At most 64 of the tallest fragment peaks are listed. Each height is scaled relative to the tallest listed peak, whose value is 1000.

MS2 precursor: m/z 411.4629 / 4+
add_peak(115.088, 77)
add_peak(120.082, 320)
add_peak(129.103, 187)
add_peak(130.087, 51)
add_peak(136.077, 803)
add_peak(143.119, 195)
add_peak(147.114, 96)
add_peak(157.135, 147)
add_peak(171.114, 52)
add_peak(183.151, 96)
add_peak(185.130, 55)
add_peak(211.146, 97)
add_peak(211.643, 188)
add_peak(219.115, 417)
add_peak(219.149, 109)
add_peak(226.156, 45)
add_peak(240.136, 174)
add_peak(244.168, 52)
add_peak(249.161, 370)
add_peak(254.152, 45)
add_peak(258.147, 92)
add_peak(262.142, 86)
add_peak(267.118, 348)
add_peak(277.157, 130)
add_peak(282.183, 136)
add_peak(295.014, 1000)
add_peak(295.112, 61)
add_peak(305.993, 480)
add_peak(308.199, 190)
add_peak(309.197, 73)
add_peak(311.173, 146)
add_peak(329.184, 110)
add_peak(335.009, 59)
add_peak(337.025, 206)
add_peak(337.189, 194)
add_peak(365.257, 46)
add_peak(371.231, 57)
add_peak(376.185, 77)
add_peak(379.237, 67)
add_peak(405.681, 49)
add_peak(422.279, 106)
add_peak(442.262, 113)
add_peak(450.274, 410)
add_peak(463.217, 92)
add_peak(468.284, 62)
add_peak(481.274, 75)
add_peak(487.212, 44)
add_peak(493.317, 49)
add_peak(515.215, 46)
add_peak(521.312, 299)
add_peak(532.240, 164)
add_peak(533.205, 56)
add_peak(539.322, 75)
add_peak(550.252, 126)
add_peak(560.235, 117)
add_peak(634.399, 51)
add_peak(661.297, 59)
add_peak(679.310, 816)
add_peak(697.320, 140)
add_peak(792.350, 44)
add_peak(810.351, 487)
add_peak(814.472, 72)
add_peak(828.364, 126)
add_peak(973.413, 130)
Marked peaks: 147.11 is y1, 262.14 is y2, 376.19 is y3, 463.22 is y4, 550.25 is y5, 697.32 is y6, 828.36 is y7, 258.15 is b2, 468.28 is b4, 539.32 is b5, 129.10 is y1-18, 130.09 is y1-17, 532.24 is y5-18, 267.12 is y5-17^2, 679.31 is y6-18, 810.35 is y7-18, 405.68 is y7-18^2, 973.41 is y8-18, 487.21 is y8-18^2, 240.14 is b2-18, 337.19 is b3-18, 450.27 is b4-18, 521.31 is b5-18, 634.40 is b6-18, 157.14 is int LA-28, 183.15 is int PL-28, 185.13 is int LA, 211.15 is int PL, 226.16 is int KP, 249.16 is int LY-28, 277.16 is int LY, 282.18 is int PLA, 295.11 is int YM, 120.08 is immonium F, 136.08 is immonium Y
Peptide call: EKPLALYMFSSNDK
Chance of being right: 0.99
Other contenders: none found
PTMs: none | Chemical formula: C74H115N17O23S | Monoisotopic mass: 1641.8072 Da | Error: +9.3 ppm | Explained intensity: 61% | Backbone bonds with an ion: 10 of 13 | From protein: Aldehyde dehydrogenase, dimeric NADP-preferring (ALDH3A1, P30838) | Taxon: Homo sapiens | Precursor neutral mass: 1641.822 Da | Residues the ladder does not order: E1-K2, P3-L4, L6-Y7

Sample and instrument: The sample originates from Homo sapiens. The protease used was trypsin. How were the ions fragmented? By HCD.